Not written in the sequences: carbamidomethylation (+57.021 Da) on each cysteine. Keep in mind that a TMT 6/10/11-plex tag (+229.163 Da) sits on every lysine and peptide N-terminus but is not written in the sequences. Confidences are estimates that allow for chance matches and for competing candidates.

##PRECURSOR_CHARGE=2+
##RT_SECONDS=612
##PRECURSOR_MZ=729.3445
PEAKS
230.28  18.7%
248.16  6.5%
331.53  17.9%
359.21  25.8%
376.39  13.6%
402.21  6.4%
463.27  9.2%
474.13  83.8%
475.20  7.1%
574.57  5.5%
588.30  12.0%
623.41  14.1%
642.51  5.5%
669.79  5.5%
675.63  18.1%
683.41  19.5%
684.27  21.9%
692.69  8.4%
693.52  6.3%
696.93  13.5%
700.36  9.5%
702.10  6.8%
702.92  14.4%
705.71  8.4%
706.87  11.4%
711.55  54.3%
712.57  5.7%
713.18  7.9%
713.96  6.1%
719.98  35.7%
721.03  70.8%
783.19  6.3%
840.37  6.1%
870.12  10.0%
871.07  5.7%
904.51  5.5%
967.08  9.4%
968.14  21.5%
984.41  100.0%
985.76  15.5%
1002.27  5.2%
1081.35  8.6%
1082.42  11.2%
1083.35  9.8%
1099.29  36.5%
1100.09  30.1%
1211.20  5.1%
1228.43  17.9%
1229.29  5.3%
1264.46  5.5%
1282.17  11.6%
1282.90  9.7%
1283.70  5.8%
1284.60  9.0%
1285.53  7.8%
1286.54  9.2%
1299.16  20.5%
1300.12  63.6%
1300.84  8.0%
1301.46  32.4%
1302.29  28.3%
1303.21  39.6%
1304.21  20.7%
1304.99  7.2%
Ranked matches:
#1 EDNSCCSK: 0.99
Modified residues: only the fixed ones
Formula: C51[13C]8H98N14[15N]2O22S2
Calculated mass: 1456.6692 Da
Intensity explained: 32%
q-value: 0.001
From protein: Ubiquitin carboxyl-terminal hydrolase 54 (Usp54, Q8BL06)
Organism: Mus musculus
Peaks accounted for:
- 376.39: y1
- 463.27: y2
- 623.41: y3
- 783.19: y4
- 984.41: y6
- 1099.29: y7
- 359.21: b1
- 474.13: b2
- 588.30: b3
- 1082.42: b7
- 719.98: precursor-H2O²⁺
- 475.20: b2 iso1
- 1083.35: b7 iso1

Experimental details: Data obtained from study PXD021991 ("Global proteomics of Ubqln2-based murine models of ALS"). Species listed for the study: Homo sapiens and Mus musculus. The sample: material: hippocampus; tmt channels: Ubqln2 knockout and wild type littermates mixed; method: TMT10-plex SPS-MS3, Orbitrap Fusion; fraction: 6. Protease: trypsin. How were the ions fragmented? By CID. Fragments were measured at unit resolution, so match them within 0.5 m/z.